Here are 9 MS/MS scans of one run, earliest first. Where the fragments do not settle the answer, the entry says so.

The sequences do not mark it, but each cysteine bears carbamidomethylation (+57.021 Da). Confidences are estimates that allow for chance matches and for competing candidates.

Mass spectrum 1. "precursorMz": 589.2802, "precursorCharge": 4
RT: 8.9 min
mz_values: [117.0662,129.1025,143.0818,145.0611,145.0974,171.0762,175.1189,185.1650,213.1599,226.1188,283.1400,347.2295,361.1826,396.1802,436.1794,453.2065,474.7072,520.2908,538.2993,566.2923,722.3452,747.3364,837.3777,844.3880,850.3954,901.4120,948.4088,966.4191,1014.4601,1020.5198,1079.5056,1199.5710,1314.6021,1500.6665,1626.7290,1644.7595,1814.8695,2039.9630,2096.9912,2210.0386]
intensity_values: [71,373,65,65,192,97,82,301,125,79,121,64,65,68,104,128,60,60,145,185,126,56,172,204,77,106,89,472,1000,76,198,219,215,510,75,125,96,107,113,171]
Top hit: DKAGGMAPPFLQFGSDSEDEKK [very low]; alternatively KDQNWKTVTQQM(+15.99)PYPCWK [very low]
What each peak is, assuming the first:
y1-H2O 129.1025
b2-H2O 226.1188
y7 850.3954
y19 2039.9630

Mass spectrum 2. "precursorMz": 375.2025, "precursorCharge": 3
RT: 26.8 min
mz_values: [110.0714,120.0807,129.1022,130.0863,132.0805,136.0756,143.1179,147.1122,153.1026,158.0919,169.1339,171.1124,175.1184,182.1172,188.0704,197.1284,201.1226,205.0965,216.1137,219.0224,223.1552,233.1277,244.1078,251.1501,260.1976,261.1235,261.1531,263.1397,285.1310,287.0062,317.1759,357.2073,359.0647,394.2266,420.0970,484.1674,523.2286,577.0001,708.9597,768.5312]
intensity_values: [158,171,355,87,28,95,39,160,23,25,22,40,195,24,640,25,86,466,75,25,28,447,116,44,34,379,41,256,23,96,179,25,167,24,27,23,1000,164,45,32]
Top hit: unassigned

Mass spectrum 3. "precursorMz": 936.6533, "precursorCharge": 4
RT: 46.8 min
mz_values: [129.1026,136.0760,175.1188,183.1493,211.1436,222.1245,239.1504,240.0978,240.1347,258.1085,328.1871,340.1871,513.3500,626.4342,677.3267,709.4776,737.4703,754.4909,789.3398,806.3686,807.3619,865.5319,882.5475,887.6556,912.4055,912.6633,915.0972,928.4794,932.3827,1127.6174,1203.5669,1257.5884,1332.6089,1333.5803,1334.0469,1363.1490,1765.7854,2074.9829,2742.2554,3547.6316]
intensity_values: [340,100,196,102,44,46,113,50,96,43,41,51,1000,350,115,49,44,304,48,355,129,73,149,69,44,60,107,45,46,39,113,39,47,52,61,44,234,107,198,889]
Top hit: unidentified

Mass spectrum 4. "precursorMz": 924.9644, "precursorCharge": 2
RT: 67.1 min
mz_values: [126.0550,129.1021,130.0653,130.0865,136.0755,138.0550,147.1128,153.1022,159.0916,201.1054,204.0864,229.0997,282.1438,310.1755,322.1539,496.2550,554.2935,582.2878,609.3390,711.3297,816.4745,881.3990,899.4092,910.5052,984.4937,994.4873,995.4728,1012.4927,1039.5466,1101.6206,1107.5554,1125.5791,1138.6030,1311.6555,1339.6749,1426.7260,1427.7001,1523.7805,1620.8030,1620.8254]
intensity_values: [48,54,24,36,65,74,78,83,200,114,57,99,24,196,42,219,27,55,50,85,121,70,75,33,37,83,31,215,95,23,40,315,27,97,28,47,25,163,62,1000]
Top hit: PMPPSSNVESTLIWYK [high]
Modifications: none
What each peak is:
y1-H2O 129.1021
y1-NH3 130.0865
Imm-Y 136.0755
y1 147.1128
Imm-W 159.0916
a2 201.1054
b2 229.0997
internal PPS 282.1438
y2 310.1755
y3 496.2550
internal PPSSNV 582.2878
y4 609.3390
y7 910.5052
y8 1039.5466
y9 1138.6030
y11 1339.6749
y12 1426.7260
y13 1523.7805
y14 1620.8254

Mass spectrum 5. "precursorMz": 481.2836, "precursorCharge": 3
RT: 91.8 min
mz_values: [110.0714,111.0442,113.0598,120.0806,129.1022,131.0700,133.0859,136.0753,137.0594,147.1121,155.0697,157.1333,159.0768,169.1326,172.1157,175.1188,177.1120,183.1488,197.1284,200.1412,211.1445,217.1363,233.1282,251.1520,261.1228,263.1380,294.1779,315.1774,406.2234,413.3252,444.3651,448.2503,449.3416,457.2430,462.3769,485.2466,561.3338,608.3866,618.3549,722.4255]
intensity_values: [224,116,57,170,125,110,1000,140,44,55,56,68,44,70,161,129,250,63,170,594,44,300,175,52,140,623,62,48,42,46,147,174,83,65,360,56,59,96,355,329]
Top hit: no peptide assigned

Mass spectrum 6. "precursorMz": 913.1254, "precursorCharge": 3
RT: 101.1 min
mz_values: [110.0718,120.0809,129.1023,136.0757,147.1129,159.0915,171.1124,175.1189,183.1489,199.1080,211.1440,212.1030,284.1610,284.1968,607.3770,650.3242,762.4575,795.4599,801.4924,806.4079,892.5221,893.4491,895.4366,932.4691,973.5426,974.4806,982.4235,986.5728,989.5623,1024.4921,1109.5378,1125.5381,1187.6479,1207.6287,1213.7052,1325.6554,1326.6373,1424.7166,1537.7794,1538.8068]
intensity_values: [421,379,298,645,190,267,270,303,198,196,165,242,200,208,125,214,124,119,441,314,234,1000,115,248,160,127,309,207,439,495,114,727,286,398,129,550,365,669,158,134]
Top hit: LSTPTYGDLNHLVSLTMSGVTTCLR with an M+1 precursor [high]
Modifications: only the fixed ones
What each peak is:
Imm-H 110.0718
Imm-Y 136.0757
internal TP-CO 171.1124
y1 175.1189
internal TP 199.1080
b3-H2O 284.1610
y5 650.3242
y7 806.4079
y8 893.4491
y9 1024.4921
y10 1125.5381
y12 1325.6554
y13 1424.7166
y14 1537.7794

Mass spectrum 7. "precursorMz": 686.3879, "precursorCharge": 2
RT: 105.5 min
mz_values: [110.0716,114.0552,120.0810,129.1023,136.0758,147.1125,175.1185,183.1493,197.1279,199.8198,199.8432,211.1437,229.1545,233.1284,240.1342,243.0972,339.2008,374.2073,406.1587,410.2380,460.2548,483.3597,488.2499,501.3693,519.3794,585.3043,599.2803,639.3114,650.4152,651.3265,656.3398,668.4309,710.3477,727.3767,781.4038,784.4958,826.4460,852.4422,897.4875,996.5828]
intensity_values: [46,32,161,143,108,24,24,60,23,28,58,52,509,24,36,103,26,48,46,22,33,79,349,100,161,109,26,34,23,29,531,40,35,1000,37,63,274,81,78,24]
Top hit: none found

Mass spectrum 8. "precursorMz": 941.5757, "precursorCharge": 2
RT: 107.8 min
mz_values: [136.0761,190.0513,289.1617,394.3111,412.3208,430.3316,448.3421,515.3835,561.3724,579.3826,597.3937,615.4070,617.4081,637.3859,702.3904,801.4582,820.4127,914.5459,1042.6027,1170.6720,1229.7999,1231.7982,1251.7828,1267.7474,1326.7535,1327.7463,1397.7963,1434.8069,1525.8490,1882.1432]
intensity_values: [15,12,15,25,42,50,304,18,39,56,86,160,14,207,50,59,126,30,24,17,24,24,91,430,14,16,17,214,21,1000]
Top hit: none found

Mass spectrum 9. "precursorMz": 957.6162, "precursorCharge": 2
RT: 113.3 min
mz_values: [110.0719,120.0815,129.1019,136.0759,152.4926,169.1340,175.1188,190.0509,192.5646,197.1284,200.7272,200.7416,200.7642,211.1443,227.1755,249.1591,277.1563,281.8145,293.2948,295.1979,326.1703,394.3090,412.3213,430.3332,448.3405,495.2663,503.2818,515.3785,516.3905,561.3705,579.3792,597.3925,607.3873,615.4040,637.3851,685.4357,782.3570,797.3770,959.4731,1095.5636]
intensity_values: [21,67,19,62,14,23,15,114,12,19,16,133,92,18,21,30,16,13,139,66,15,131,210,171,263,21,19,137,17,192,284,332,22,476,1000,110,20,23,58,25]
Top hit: unassigned

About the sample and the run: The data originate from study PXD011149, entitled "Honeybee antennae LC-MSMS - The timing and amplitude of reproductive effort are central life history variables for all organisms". The analysed material came from Apis mellifera. Nurse bee antennae homogenized in liquid nitrogen, urea/thiourea/CHAPS lysis, trypsin digestion, high pH reversed-phase fractionation into 7 fractions; nano-LC-MS/MS on Q Exactive HF with EASY-nLC 1200; label-free quantification in PEAKS. Proteolytic enzyme: trypsin.